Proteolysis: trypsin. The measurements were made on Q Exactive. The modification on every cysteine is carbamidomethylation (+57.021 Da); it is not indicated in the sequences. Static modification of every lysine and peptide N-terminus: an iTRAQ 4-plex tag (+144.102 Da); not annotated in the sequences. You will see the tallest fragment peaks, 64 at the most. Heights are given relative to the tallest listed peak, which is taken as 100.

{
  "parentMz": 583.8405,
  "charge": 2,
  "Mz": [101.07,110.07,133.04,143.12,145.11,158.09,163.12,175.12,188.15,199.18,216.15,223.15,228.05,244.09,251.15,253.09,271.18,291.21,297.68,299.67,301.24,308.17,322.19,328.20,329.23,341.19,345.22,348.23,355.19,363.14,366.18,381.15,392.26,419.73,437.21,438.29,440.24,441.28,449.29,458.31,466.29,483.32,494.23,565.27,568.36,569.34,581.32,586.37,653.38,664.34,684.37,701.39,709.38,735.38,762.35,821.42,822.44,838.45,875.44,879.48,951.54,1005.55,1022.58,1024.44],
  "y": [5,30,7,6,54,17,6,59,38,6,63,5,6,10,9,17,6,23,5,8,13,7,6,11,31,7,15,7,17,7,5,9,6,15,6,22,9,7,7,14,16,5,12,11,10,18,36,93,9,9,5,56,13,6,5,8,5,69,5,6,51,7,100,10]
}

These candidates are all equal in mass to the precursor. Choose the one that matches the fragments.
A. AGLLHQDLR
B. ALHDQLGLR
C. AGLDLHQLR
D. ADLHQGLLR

B, ALHDQLGLR.

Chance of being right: 0.99
Interpreted peaks: 586.37 (y5), 838.45 (y7), 216.15 (b1), 175.12 (y1), 701.39 (y6), 145.11 (whole tag), 951.54 (y8), 188.15 (a1), 581.32 (b4), 329.23 (b2), 110.07 (Imm-H), 438.29 (a3), 569.34 (y5-NH3), 253.09 (internal HD), 355.19 (b5^2), 158.09 (y1-NH3), 466.29 (b3), 345.22 (y3), 419.73 (y7^2), 458.31 (y4), 709.38 (b5), 301.24 (a2), 494.23 (internal LHDQ), 328.20 (y3-NH3), 244.09 (internal DQ), 251.15 (internal LH), 381.15 (internal HDQ), 440.24 (b7^2), 821.42 (y7-NH3), 441.28 (y4-NH3), 271.18 (y2-NH3), 879.48 (b7), 684.37 (y6-NH3), 366.18 (internal LHD), 101.07 (Imm-Q), 223.15 (internal LH-CO)